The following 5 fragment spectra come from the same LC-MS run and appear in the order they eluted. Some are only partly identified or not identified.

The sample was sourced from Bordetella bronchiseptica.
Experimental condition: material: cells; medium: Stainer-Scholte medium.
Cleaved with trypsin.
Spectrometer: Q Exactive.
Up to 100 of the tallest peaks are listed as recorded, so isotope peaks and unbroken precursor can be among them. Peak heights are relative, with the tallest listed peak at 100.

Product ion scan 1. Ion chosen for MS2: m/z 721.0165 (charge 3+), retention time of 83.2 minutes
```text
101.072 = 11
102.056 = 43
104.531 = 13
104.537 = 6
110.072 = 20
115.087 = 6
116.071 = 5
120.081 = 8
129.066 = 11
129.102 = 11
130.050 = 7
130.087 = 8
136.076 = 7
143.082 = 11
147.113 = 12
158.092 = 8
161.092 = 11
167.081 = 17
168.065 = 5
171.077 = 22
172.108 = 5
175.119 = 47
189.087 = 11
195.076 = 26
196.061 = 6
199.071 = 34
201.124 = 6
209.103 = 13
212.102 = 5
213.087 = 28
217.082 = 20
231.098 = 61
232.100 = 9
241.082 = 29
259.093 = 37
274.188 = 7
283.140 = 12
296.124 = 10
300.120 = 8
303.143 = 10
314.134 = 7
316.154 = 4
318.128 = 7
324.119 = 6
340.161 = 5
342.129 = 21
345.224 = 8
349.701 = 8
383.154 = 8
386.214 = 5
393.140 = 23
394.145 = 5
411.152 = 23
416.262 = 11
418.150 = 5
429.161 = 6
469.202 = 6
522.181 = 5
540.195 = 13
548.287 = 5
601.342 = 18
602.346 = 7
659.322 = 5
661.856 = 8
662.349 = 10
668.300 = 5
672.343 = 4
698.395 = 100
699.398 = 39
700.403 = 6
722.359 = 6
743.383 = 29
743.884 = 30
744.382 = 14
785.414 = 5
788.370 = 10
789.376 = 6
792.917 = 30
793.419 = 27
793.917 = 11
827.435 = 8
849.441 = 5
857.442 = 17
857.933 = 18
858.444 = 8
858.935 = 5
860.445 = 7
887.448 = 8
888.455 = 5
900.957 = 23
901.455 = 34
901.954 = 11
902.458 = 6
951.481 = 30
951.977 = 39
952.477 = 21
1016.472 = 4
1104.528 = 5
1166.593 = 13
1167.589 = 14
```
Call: EETSEVYRPNQEPGQAAVR picked at isotope +1 (confidence 0.99)
Share of listed intensity explained: 70%
Bond coverage: 14 of 18
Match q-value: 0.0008
Organism: Bordetella bronchiseptica
Stretches of unproven order: P9-Q11, G14-Q15
Fragment assignments:
* 101.072 = imm. Q
* 102.056 = a1
* 115.087 = int. AA-CO
* 136.076 = imm. Y
* 143.082 = int. AA
* 158.092 = y1-NH3
* 161.092 = int. TS-CO
* 171.077 = int. TS-H2O
* 175.119 = y1
* 189.087 = int. TS
* 199.071 = int. SE-H2O
* 212.102 = int. PN
* 217.082 = int. SE
* 231.098 = a2
* 232.100 = a2 iso1
* 241.082 = b2-H2O
* 259.093 = b2
* 274.188 = y2
* 283.140 = int. PGQ
* 300.120 = int. ETS-H2O
* 316.154 = int. SEV
* 318.128 = int. ETS
* 340.161 = int. PNQ
* 342.129 = b3-H2O
* 345.224 = y3
* 349.701 = y7++
* 416.262 = y4
* 429.161 = b4-H2O
* 469.202 = int. PNQE
* 548.287 = int. EVYR
* 601.342 = y6
* 602.346 = y6 iso1
* 661.856 = y12++
* 698.395 = y7
* 699.398 = y7 iso1
* 700.403 = y7 iso2
* 743.383 = y13++
* 743.884 = y13++ iso1
* 744.382 = y13++ iso2
* 792.917 = y14++
* 793.419 = y14++ iso1
* 793.917 = y14++ iso2
* 827.435 = y8
* 857.442 = y15++
* 900.957 = y16++
* 901.455 = y16++ iso1
* 901.954 = y16++ iso2
* 902.458 = y16++ iso3
* 951.481 = y17++
* 951.977 = y17++ iso1
* 952.477 = y17++ iso2
* 1166.593 = y11
* 1167.589 = y11 iso1

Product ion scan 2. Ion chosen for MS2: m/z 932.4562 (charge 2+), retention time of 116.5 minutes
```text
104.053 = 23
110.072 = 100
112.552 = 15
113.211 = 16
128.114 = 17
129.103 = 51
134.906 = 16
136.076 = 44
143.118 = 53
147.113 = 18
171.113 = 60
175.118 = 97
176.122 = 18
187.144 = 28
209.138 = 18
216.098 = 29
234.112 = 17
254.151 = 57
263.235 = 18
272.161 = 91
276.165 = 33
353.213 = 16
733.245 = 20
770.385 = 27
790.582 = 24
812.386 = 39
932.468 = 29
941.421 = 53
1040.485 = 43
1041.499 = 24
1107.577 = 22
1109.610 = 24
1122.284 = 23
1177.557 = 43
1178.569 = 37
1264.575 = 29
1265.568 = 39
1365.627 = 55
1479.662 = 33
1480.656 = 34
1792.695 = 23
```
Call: GITINTSHVEYETE[+14.0157]TR (confidence 0.45); alternatively GITINTSHVEYE[+14.0157]TETR (confidence 0.40); alternatively none of these (confidence 0.15)
Organism: Bordetella bronchiseptica
Fragment assignments for the first candidate:
* 110.072 = imm. H
* 136.076 = imm. Y
* 143.118 = a2
* 171.113 = b2
* 175.118 = y1
* 176.122 = y1 iso1
* 216.098 = int. NT
* 254.151 = b3-H2O
* 272.161 = b3
* 276.165 = y2
* 812.386 = y6
* 941.421 = y7
* 1040.485 = y8
* 1177.557 = y9
* 1178.569 = y9 iso1
* 1264.575 = y10
* 1265.568 = y10 iso1
* 1365.627 = y11
* 1479.662 = y12
* 1480.656 = y12 iso1

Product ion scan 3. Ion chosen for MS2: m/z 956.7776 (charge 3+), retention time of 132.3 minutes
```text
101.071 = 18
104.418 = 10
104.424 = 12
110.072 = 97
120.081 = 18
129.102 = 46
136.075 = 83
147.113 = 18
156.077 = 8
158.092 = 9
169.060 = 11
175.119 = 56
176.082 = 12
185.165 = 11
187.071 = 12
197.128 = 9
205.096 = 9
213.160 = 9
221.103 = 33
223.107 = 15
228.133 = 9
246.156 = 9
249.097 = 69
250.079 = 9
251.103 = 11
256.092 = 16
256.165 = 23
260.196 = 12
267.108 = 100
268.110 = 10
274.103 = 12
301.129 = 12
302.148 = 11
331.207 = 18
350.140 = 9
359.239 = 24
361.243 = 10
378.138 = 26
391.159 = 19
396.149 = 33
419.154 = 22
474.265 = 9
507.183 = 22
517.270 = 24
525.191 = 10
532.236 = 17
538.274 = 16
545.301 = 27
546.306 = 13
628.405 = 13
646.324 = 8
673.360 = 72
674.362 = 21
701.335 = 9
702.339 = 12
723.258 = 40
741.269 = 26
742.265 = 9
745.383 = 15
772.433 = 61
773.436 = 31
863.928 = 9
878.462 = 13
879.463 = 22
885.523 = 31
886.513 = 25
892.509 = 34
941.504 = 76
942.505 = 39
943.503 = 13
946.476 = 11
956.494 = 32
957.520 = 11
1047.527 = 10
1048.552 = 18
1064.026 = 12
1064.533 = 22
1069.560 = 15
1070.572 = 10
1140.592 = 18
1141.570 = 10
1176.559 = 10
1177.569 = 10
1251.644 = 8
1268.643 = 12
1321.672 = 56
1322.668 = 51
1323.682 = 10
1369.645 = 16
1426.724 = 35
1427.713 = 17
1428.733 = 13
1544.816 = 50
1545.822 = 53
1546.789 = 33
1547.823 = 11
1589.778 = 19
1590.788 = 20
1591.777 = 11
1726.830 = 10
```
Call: EHEETDPGFVHYGTQAQPVVEGEGVR picked at isotope +1 (confidence 0.99)
Share of listed intensity explained: 49%
Bond coverage: 17 of 25
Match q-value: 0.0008
Organism: Bordetella bronchiseptica
Stretches of unproven order: T5-D6, P7-V10, G13-T14, P18-V19, G22-E23, G24-V25
Fragment assignments:
* 101.071 = imm. Q
* 110.072 = imm. H
* 120.081 = imm. F
* 136.075 = imm. Y
* 158.092 = y1-NH3
* 169.060 = int. EG-H2O
* 175.119 = y1
* 187.071 = int. EG
* 197.128 = int. PV
* 205.096 = int. GF
* 249.097 = b2-H2O
* 267.108 = b2
* 268.110 = b2 iso1
* 301.129 = int. HY
* 302.148 = int. PGF
* 331.207 = y3
* 378.138 = b3-H2O
* 396.149 = b3
* 507.183 = b4-H2O
* 517.270 = y5
* 525.191 = b4
* 538.274 = int. PGFVH
* 646.324 = y6
* 701.335 = int. PGFVHY
* 702.339 = int. PGFVHY iso1
* 723.258 = b6-H2O
* 741.269 = b6
* 745.383 = y7
* 863.928 = y16++
* 941.504 = y9
* 942.505 = y9 iso1
* 943.503 = y9 iso2
* 1064.026 = y20++
* 1064.533 = y20++ iso1
* 1069.560 = y10
* 1070.572 = y10 iso1
* 1140.592 = y11
* 1251.644 = y12-NH3
* 1268.643 = y12
* 1369.645 = y25++
* 1426.724 = y14
* 1589.778 = y15
* 1590.788 = y15 iso1
* 1726.830 = y16

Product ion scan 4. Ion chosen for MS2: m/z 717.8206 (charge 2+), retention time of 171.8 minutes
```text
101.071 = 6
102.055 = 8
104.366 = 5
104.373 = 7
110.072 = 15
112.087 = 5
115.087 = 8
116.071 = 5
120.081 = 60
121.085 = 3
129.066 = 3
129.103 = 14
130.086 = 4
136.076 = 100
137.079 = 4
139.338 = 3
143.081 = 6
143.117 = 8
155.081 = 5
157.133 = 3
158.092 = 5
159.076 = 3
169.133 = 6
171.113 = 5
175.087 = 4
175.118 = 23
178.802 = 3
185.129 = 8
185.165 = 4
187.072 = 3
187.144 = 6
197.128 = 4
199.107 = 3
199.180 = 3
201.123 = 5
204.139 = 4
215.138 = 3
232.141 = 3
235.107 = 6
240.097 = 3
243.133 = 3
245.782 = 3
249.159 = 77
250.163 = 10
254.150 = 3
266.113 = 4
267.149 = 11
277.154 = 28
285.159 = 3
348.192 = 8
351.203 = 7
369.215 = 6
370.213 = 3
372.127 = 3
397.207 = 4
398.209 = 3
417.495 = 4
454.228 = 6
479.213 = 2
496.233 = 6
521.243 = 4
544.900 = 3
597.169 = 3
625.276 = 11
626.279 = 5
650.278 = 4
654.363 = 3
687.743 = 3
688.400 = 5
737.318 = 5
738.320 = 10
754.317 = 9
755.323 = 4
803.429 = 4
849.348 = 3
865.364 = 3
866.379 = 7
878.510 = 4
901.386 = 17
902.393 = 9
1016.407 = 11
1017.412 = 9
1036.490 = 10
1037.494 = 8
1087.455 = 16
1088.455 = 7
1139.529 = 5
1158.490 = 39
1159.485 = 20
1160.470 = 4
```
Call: YIAADFEEC[+71.0371]FR (confidence 0.75); alternatively none of these (confidence 0.25)
Fragment assignments:
* 102.055 = imm. E
* 112.087 = imm. R-NH3
* 115.087 = int. AA-CO
* 120.081 = imm. F
* 121.085 = imm. F iso1
* 136.076 = imm. Y
* 137.079 = imm. Y iso1
* 143.081 = int. AA
* 157.133 = int. IA-CO
* 158.092 = y1-NH3
* 159.076 = int. AD-CO
* 175.118 = y1
* 185.129 = int. IA
* 187.072 = int. AD
* 249.159 = a2
* 250.163 = a2 iso1
* 277.154 = b2
* 348.192 = b3
* 496.233 = y3
* 625.276 = y4
* 626.279 = y4 iso1
* 754.317 = y5
* 755.323 = y5 iso1
* 901.386 = y6
* 902.393 = y6 iso1
* 1016.407 = y7
* 1017.412 = y7 iso1
* 1087.455 = y8
* 1088.455 = y8 iso1
* 1158.490 = y9
* 1159.485 = y9 iso1

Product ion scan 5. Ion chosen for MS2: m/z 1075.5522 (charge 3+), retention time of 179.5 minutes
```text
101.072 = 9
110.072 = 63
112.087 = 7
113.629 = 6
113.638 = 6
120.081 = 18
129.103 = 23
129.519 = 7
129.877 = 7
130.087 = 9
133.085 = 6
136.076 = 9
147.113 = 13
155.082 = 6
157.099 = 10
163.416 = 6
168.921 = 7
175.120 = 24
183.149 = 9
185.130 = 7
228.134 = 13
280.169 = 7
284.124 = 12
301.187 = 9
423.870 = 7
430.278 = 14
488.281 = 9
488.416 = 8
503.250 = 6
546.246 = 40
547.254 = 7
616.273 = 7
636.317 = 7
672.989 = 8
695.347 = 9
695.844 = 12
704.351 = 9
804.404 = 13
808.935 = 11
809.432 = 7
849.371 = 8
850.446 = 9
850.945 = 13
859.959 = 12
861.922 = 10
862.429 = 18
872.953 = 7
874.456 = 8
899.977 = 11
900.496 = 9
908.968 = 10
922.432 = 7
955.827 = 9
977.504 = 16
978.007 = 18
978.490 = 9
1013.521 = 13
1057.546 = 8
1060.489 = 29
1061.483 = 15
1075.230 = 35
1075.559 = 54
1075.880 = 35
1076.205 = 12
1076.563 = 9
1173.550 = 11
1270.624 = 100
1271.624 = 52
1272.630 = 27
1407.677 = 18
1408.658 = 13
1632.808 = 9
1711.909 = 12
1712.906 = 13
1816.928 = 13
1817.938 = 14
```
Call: ADGDTRPGVLVLGHLDTVHPIGTLQDNPC[+57.0215]R picked at isotope +1 (confidence 0.90)
Share of listed intensity explained: 56%
Bond coverage: 9 of 29
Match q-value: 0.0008
Organism: Bordetella bronchiseptica
Stretches of unproven order: A1-R6, P7-L15, T17-V18, G22-D26, N27-C29
Fragment assignments:
* 101.072 = imm. Q
* 110.072 = imm. H
* 112.087 = imm. R-NH3
* 129.103 = int. GV-CO
* 155.082 = int. PG
* 157.099 = int. GV
* 175.120 = y1
* 546.246 = y4
* 547.254 = y4 iso1
* 616.273 = b6
* 695.347 = y12-H2O++
* 695.844 = y12-NH3++
* 704.351 = y12++
* 804.404 = y14++
* 808.935 = b16++
* 809.432 = b16++ iso1
* 850.446 = b17-H2O++
* 850.945 = b17-NH3++
* 861.922 = y15++
* 862.429 = y15++ iso1
* 899.977 = b18-H2O++
* 908.968 = b18++
* 977.504 = b19++
* 978.007 = b19++ iso1
* 978.490 = y17-NH3++
* 1060.489 = y9
* 1173.550 = y10
* 1270.624 = y11
* 1271.624 = y11 iso1
* 1272.630 = y11 iso2
* 1407.677 = y12
* 1816.928 = b18
* 1817.938 = b18 iso1